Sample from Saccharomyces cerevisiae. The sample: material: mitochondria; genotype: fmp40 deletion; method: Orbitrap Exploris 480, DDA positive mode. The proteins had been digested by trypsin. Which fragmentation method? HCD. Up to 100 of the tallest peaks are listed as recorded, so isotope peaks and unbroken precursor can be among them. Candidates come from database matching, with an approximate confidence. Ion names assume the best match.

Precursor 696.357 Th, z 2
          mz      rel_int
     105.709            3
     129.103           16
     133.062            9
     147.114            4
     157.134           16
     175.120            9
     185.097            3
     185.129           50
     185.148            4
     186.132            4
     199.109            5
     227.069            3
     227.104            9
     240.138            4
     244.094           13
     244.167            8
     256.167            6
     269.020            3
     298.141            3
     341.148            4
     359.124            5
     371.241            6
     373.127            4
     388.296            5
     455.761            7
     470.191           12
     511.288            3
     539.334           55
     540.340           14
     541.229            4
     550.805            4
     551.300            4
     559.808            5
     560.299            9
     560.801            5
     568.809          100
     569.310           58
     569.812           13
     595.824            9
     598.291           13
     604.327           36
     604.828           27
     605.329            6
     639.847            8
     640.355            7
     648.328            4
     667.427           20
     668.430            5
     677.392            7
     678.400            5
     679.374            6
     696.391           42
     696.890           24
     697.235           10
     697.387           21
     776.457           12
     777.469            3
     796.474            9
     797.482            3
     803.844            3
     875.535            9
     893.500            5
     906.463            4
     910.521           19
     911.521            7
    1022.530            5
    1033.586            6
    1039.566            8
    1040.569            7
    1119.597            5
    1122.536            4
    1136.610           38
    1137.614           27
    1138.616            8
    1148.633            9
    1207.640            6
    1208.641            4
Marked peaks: 147.11 y1 | 388.30 y3 | 677.39 y6 | 776.46 y7 | 875.54 y8 | 1033.59 y10 | 1148.63 y11 | 244.09 b2 | 359.12 b3 | 129.10 y1-H2O | 227.07 b2-NH3 | 678.40 y6 M+1
Peptide call: DQDSAVVSSN[Deamidated]IKK - 0.85
PTMs: deamidation on N10 | Elemental formula: C57H98N16O24 | Calculated mass: 1390.6940 Da | Matched intensity: 10% | Backbone bonds with an ion: 7 of 12 | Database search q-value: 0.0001 | Protein match: Cytochrome b-c1 complex subunit 2, mitochondrial (QCR2, P07257)